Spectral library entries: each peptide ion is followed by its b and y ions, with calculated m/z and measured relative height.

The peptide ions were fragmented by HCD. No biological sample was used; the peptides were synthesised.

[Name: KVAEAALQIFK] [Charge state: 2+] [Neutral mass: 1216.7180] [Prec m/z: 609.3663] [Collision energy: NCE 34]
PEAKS
  [147.113, 34] = y1
  [228.171, 21] = b2
  [294.181, 68] = y2
  [299.208, 11] = b3
  [342.208, 5] = b7 2+
  [406.237, 3] = b8 2+
  [407.265, 32] = y3
  [428.250, 16] = b4
  [499.287, 5] = b5
  [535.324, 26] = y4
  [570.325, 24] = b6
  [648.408, 18] = y5
  [683.409, 24] = b7
  [719.445, 21] = y6
  [790.482, 29] = y7
  [811.467, 32] = b8
  [919.525, 21] = y8
  [924.551, 13] = b9
  [990.562, 100] = y9
  [1089.630, 29] = y10
$$$$

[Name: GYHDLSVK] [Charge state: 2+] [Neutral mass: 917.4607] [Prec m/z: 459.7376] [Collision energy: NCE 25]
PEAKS
  [147.113, 19] = y1
  [221.092, 4] = b2
  [246.181, 3] = y2
  [333.213, 3] = y3
  [349.695, 100] = y6 2+
  [358.151, 11] = b3
  [431.227, 9] = y7 2+
  [446.297, 9] = y4
  [473.178, 10] = b4
  [561.324, 26] = y5
  [586.262, 6] = b5
  [673.294, 9] = b6
  [698.383, 35] = y6
  [772.362, 6] = b7
$$$$

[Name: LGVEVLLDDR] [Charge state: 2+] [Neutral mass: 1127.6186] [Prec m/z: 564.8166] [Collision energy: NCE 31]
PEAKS
  [171.113, 41] = b2
  [175.119, 16] = y1
  [270.181, 24] = b3
  [290.146, 37] = y2
  [399.224, 30] = b4
  [405.173, 22] = y3
  [479.764, 3] = y8 2+
  [498.292, 14] = b5
  [518.257, 49] = y4
  [611.376, 7] = b6
  [631.341, 96] = y5
  [730.409, 89] = y6
  [859.452, 100] = y7
  [958.520, 15] = y8
  [1015.542, 45] = y9
$$$$

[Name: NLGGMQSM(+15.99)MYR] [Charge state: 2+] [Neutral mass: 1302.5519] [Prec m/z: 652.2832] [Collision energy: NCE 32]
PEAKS
  [175.119, 31] = y1
  [228.134, 74] = b2
  [285.156, 11] = b3
  [338.182, 16] = y2
  [342.177, 9] = b4
  [469.223, 12] = y3
  [473.218, 2] = b5
  [481.698, 4] = y7 2+
  [538.720, 4] = y9 2+
  [595.262, 5] = y10 2+
  [616.258, 8] = y4
  [703.290, 36] = y5
  [831.349, 32] = y6
  [962.389, 8] = y7
  [1019.411, 24] = y8
  [1076.432, 100] = y9
$$$$

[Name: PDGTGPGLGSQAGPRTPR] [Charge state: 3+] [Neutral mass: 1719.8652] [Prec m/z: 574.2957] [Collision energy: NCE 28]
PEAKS
  [213.087, 21] = b2
  [270.108, 14] = b3
  [371.156, 11] = b4
  [428.178, 7] = b5
  [513.776, 29] = y10 2+
  [570.318, 7] = y11 2+
  [598.828, 11] = y12 2+
  [647.355, 89] = y13 2+
  [675.865, 100] = y14 2+
  [726.389, 25] = y15 2+
  [754.900, 89] = y16 2+
  [812.414, 82] = y17 2+
$$$$

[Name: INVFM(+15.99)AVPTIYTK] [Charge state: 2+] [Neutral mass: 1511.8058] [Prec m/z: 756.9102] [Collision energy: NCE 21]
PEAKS
  [147.113, 4] = y1
  [228.134, 56] = b2
  [248.160, 9] = y2
  [327.203, 47] = b3
  [411.224, 24] = y3
  [474.271, 11] = b4
  [520.278, 5] = y9 2+
  [524.308, 3] = y4
  [593.812, 23] = y10 2+
  [621.307, 13] = b5
  [625.356, 2] = y5
  [643.347, 24] = y11 2+
  [692.344, 15] = b6
  [700.368, 12] = y12 2+
  [722.408, 100] = y6
  [791.412, 39] = b7
  [821.477, 21] = y7
  [892.514, 31] = y8
  [989.512, 1] = b9
  [1039.549, 29] = y9
  [1102.597, 5] = b10
  [1186.618, 39] = y10
  [1265.660, 2] = b11
  [1285.686, 9] = y11
$$$$

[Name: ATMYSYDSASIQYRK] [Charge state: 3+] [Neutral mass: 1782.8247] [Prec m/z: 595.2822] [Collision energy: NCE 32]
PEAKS
  [147.113, 14] = y1
  [173.092, 35] = b2
  [303.214, 9] = y2
  [304.133, 3] = b3
  [433.248, 3] = y7 2+
  [466.277, 20] = y3
  [476.764, 26] = y8 2+
  [534.278, 24] = y9 2+
  [594.336, 50] = y4
  [615.809, 49] = y10 2+
  [659.325, 100] = y11 2+
  [707.420, 24] = y5
  [740.857, 95] = y12 2+
  [794.452, 68] = y6
  [806.377, 41] = y13 2+
  [865.489, 34] = y7
  [952.521, 54] = y8
  [1067.548, 66] = y9
  [1230.611, 25] = y10
  [1317.643, 24] = y11
  [1480.707, 2] = y12
$$$$

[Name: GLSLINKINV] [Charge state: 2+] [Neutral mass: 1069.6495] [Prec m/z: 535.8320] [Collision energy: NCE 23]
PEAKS
  [118.086, 19] = y1
  [171.113, 35] = b2
  [232.129, 58] = y2
  [258.145, 31] = b3
  [371.229, 20] = b4
  [450.779, 27] = y8 2+
  [477.293, 18] = b9 2+
  [484.313, 22] = b5
  [587.351, 67] = y5
  [700.435, 100] = y6
  [813.519, 26] = y7
  [839.535, 65] = b8
  [900.551, 51] = y8
  [953.578, 27] = b9
$$$$

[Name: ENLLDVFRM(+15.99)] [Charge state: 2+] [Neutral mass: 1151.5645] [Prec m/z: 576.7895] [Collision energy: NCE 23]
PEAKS
  [166.053, 11] = y1
  [244.093, 24] = b2
  [322.154, 14] = y2
  [357.177, 29] = b3
  [398.705, 4] = y6 2+
  [455.247, 6] = y7 2+
  [469.223, 40] = y3
  [470.261, 7] = b4
  [512.268, 2] = y8 2+
  [568.291, 40] = y4
  [585.288, 4] = b5
  [683.318, 100] = y5
  [796.402, 54] = y6
  [831.425, 2] = b7
  [909.486, 22] = y7
  [987.526, 5] = b8
$$$$